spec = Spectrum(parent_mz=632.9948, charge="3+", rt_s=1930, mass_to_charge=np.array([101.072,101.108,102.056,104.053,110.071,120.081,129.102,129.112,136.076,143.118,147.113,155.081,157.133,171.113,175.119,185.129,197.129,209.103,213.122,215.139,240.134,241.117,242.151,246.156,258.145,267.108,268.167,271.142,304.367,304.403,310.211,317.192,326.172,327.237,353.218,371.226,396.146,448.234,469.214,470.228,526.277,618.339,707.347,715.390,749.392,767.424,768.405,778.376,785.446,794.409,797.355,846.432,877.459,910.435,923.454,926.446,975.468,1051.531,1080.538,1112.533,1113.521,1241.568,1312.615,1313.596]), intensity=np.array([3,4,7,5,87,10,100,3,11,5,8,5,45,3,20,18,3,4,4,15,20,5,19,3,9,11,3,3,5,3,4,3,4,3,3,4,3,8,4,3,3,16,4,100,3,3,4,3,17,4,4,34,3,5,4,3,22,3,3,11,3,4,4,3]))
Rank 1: KELTLAEHEMPGLMAAR (0.99)
Chemical formula: C81H137N23O25S2
Monoisotopic mass: 1895.9597 Da
Precursor error: +1.5 ppm
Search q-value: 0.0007
Protein: Adenosylhomocysteinase (PCOR1329_LOCUS9639, A0ABN9Q852)
Observed mass: 1895.963 Da
Peak identities: a1 (101.11), imm. E (102.06), imm. M (104.05), imm. H (110.07), internal-GL-CO (143.12), internal-PG (155.08), internal-LA-CO (157.13), internal-GL (171.11), y1 (175.12), internal-LA (185.13), internal-LT-H2O (197.13), internal-LT (215.14), b2-H2O (240.13), b2-NH3 (241.12), y2 (246.16), b2 (258.15), internal-EH (267.11), internal-PGL (268.17), y3 (317.19), b3-H2O (353.22), b3 (371.23), y4 (448.23), b9²⁺ (526.28), y6 (618.34), y7 (715.39), b7-H2O (767.42), b7-NH3 (768.41), b7 (785.45), y8 (846.43), y9 (975.47), b9 (1051.53), y10 (1112.53), y11 (1241.57), y12 (1312.62)

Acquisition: Organism of origin: Prorocentrum donghaiense. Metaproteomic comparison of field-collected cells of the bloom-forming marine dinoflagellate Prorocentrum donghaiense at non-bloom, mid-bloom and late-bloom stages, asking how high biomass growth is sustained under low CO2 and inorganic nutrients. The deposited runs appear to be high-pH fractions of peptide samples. Enzyme used for proteolysis: trypsin. Precursors were fragmented using HCD; instrument: Q Exactive HF.